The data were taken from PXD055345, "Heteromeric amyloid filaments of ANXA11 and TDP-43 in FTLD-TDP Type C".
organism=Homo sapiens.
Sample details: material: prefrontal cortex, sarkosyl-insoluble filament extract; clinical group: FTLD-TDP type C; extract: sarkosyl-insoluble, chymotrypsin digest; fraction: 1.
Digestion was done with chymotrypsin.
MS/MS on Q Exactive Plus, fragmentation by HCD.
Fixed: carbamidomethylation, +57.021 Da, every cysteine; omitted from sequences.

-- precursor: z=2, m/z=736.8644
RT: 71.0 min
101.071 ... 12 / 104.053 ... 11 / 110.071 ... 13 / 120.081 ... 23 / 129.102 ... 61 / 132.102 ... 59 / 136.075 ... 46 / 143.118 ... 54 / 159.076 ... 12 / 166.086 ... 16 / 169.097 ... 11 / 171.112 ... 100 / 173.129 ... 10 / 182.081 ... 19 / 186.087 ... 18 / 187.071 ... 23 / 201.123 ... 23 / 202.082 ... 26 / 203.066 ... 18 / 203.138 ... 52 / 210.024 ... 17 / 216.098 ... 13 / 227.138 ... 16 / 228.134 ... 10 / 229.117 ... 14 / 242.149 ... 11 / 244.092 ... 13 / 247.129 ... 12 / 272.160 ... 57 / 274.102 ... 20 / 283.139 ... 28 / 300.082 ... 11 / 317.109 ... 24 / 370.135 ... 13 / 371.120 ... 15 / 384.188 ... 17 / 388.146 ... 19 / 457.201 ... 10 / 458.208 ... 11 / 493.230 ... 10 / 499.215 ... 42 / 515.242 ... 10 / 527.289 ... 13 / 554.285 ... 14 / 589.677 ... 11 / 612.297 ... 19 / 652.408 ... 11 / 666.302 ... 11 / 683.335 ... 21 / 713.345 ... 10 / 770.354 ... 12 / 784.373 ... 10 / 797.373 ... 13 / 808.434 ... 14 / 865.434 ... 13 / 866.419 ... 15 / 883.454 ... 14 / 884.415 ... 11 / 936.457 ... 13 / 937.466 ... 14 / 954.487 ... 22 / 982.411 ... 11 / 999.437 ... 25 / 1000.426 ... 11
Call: AVTPANTDLANSDAL - confident
Modifications: none
Calculated mass: 1471.7155 Da
Backbone bonds with an ion: 6 of 14
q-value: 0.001
Protein: Dynamin-3 (DNM3, Q9UQ16)
Taxon: Homo sapiens
Measured neutral mass: 1471.714 Da
Peak annotations:
  132.102 y1
  143.118 a2
  171.112 b2
  203.138 y2
  272.160 b3
  274.102 int(SDA)
  283.139 int(PAN)
  317.109 int(NSD)
  384.188 int(TPAN)
  388.146 int(ANSD)
  499.215 int(PANTD)
  612.297 int(PANTDL)
  865.434 b9-H2O
  866.419 b9-NH3
  883.454 b9
  937.466 b10-NH3
  954.487 b10